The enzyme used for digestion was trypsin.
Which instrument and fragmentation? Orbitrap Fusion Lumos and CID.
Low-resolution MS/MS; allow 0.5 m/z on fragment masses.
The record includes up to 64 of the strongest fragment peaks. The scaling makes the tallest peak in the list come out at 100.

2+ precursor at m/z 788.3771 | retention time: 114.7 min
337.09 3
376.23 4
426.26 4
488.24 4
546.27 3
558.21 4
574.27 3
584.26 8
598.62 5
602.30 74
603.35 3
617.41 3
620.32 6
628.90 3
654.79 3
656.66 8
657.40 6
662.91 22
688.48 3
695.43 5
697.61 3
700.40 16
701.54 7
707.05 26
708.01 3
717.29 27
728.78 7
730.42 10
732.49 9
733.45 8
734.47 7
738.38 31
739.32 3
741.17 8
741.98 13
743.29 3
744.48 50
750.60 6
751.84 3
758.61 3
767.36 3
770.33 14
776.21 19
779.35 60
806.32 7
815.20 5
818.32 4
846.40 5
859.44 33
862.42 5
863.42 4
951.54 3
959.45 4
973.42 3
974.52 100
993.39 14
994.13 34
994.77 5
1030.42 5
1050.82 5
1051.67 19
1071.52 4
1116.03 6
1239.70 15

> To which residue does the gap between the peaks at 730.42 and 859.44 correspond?
Observed difference: 129.02. Matching residue: glutamate (E). Residue mass: 129.04.

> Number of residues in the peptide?
13 residues long.

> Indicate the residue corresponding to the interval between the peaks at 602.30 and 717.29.
Here the gap is 114.99, a match for aspartate (D) with its residue mass of 115.03.

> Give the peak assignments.
y(3) = 337.09, b(3) = 546.27, y(6)-H2O = 584.26, y(6) = 602.30, y(6) 13C = 603.35, b(4) = 617.41, y(7) = 717.29, b(5) = 730.42, precursor-H2O++ = 779.35, y(8) = 846.40, b(6) = 859.44, y(9) = 959.45, b(7) = 974.52, y(10) = 1030.42, b(8) = 1071.52, b(10) = 1239.70

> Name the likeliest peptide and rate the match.
(tmt)-STQALEDPPAC(cam)GT
Reliability: 99%

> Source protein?
Glucokinase regulatory protein (Gckr, Q07071), residues 613 to 625.

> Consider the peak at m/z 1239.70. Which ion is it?
Peak at m/z 1239.70, assigned b(10): the first 10 residues (STQALEDPPA), charge 1+.

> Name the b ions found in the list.
b3, b4, b5, b6, b7, b8 and b10.